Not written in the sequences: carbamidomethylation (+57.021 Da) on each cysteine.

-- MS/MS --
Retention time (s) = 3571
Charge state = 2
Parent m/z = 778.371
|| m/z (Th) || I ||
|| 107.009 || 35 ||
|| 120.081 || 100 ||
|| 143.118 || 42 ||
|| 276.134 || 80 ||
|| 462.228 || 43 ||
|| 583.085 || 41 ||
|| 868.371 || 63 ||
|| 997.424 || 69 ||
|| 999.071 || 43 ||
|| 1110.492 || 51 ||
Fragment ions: 120.081 -> imm F, 143.118 -> a2, 276.134 -> int FQ, 462.228 -> y5, 868.371 -> y9, 997.424 -> y10, 1110.492 -> y11
What it could be:
1. AVFQLESGFDSGNGK, probability 0.90
Modifications: none | Elemental formula: C68H102N18O24 | Theoretical neutral mass: 1554.7314 Da | Cleavages seen: 4 of 14 | Observed mass: 1554.727 Da | Residues the ladder does not order: A1-Q4, S7-D10, S11-K15

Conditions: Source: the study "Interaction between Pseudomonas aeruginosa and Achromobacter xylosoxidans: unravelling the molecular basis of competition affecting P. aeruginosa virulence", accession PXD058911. The study's record names Pseudomonas aeruginosa and Achromobacter xylosoxidans. Proteins were run briefly into SDS-PAGE, excised as a single band, trypsin-digested, and the peptides analysed label-free by LC-MS/MS on a Q Exactive HF. enzyme=trypsin. Run on Q Exactive HF.